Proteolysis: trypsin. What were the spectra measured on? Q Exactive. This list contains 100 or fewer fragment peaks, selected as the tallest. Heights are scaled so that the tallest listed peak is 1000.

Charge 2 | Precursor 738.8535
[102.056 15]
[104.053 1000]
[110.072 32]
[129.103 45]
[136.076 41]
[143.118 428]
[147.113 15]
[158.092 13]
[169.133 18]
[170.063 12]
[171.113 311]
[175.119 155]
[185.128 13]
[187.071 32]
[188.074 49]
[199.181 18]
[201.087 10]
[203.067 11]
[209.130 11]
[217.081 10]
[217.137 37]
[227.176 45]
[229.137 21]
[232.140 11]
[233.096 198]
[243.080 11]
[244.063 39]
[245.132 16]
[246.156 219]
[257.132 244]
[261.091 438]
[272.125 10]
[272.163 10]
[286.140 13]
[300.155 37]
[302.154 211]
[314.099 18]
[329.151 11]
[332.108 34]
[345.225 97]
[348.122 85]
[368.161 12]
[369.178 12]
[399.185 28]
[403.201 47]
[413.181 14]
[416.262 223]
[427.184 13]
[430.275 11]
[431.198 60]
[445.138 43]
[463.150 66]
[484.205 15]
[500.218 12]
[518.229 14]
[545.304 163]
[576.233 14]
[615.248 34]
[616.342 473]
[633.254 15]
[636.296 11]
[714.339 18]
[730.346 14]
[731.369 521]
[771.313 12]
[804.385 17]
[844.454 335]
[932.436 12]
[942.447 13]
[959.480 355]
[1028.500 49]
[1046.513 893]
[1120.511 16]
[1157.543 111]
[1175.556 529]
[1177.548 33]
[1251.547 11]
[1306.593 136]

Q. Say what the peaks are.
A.
175.12: y1
246.16: y2
345.23: y3
416.26: y4
545.30: y5
616.34: y6
731.37: y7
844.45: y8
959.48: y9
1046.51: y10
1175.56: y11
1306.59: y12
171.11: b2
302.15: b3
431.20: b4
518.23: b5
633.25: b6
158.09: y1-NH3
714.34: y7-NH3
942.45: y9-NH3
1028.50: y10-H2O
1157.54: y11-H2O
500.22: b5-H2O
615.25: b6-H2O
143.12: a2
403.20: a4
730.35: precursor-NH3^2+
187.07: internal DA
201.09: internal AE
203.07: internal SD
217.08: internal ES
217.14: internal LM-CO
233.10: internal ME-CO
243.08: internal ME-H2O
245.13: internal LM
261.09: internal ME
272.13: internal AEA
300.16: internal LDA
314.10: internal ESD-H2O
332.11: internal ESD
348.12: internal MES
463.15: internal MESD
102.06: immonium E
104.05: immonium M

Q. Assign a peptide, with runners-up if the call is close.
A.
  GLMESDLDAEAVAR (99%)

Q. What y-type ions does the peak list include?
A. y1, y2, y3, y4, y5, y6, y7, y8, y9, y10, y11 and y12.

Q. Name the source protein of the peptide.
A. ATP-dependent protease subunit HslV (hslV, A1B5T1), residues 148 to 161.